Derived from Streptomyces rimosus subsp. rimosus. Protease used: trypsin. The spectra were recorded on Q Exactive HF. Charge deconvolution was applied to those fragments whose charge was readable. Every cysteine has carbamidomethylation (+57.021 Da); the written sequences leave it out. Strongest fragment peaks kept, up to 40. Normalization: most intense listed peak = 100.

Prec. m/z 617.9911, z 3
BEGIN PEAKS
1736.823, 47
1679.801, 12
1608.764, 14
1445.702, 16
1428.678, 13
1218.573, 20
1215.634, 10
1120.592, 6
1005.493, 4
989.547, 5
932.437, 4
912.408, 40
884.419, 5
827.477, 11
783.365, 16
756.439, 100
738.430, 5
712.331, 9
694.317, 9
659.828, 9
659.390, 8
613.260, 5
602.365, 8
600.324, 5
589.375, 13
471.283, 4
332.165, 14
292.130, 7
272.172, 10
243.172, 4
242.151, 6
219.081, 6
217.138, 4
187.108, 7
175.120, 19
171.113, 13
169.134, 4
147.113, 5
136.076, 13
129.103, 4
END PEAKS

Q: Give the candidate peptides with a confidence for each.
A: TTHADSVAEIAPGSGAIVR (prob. 99%)

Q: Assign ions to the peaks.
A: 175.12 (y1); 602.37 (y6); 659.39 (y7); 756.44 (y8); 827.48 (y9); 613.26 (b6); 712.33 (b7); 783.37 (b8); 912.41 (b9); 738.43 (y8-18); 694.32 (b7-18); 884.42 (a9); 171.11 (internal-VA); 187.11 (internal-SV); 242.15 (internal-GAI)

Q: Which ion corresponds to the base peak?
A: For m/z 756.439, the assignment is y8: the last 8 residues (PGSGAIVR), charge 1+.